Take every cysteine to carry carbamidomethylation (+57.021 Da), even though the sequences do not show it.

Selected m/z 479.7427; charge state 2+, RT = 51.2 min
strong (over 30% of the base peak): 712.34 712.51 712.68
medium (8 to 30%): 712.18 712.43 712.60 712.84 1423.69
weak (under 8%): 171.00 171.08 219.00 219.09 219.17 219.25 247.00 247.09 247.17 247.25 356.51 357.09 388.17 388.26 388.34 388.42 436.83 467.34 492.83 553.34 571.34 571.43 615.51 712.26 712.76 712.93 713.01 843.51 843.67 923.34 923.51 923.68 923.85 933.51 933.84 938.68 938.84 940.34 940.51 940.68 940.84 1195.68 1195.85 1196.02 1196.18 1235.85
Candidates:
- DMPNINVR [90%]
Molecular formula: C39H67N13O13S
Calculated mass: 957.4702 Da
Explained intensity: 29%
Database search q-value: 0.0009
Neutral mass: 957.471 Da
Residues the ladder does not order: P3-I5, N6-R8
Assignments: 388.26: y_3; 712.51: y_6; 843.51: y_7; 247.09: b_2; 571.34: b_5; 219.09: a_2

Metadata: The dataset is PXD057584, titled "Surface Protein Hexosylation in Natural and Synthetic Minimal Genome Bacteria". The study covers Mycoplasmoides genitalium G37 and Mycoplasma mycoides subsp. capri str. GM12. The sample: strain: JCVI-Syn3A; material: membrane-enriched cell fraction; genotype: synthetic minimal genome; medium: SP4 medium with 3 mg/mL maltose; time: stationary phase; extract: trypsin/Lys-C digest, C18 cleanup. Enzymatic digestion was performed using trypsin. Acquired on LTQ Orbitrap Velos Pro. Fragment masses are of low resolution, good to about 0.5 m/z.